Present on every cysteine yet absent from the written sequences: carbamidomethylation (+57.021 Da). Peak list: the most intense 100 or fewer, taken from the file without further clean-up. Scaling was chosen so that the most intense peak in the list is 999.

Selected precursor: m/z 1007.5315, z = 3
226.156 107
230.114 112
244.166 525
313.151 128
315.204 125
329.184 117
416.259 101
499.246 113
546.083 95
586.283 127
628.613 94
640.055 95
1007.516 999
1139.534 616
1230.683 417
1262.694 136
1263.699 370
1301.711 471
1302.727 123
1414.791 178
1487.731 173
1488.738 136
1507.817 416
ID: VTAGTSSPLTDGATM[+15.9949]SLLAGGGAVKEFGLAPK, 60%; or another sequence or form, 40%
Ion assignments: 226.156 y2-H2O, 230.114 int(TAG), 244.166 y2, 315.204 y3, 329.184 b4, 499.246 b6-H2O, 586.283 b7-H2O, 1230.683 y13, 1301.711 y14, 1414.791 y15

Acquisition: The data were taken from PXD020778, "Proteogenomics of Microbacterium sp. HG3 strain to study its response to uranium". Sample from Microbacterium sp. For digestion, trypsin was used. The spectra were recorded on Q Exactive HF.